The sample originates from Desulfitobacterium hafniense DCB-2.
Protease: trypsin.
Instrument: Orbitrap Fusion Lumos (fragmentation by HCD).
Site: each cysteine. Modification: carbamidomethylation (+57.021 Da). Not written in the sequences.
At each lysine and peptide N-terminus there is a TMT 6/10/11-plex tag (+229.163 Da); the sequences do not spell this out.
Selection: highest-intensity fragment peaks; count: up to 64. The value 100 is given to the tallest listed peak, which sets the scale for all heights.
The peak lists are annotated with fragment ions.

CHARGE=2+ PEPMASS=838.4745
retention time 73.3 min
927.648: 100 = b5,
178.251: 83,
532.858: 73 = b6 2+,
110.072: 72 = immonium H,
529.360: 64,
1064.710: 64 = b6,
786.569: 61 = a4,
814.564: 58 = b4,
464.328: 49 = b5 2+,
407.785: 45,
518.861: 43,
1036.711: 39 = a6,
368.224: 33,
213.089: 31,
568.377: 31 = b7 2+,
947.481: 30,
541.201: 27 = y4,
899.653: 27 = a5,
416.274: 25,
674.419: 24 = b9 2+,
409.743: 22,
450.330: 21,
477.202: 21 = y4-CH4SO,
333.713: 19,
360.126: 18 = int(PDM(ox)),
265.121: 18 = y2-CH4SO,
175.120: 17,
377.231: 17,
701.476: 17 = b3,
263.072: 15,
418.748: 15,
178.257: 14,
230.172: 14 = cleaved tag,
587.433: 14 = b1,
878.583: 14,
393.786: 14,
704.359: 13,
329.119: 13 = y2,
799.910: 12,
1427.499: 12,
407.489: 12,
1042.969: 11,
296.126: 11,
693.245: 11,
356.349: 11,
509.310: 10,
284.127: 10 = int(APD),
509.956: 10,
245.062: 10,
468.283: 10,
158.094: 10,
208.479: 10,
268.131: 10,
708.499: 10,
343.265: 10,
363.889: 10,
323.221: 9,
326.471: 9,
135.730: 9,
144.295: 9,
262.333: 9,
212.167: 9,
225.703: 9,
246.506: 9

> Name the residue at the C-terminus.
Y, tyrosine.

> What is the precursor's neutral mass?
1674.934 Da; that is (m/z − 1.00728) times 2.

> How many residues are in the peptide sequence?
Its length is 11 residues.

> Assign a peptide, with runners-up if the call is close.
{"KGGLLHAPDM(ox)Y": "very strong"}

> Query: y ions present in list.
y2 and y4.

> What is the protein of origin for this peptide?
Fructose-1,6-bisphosphatase (Dhaf_4837, B8FZ80), residues 115 to 125.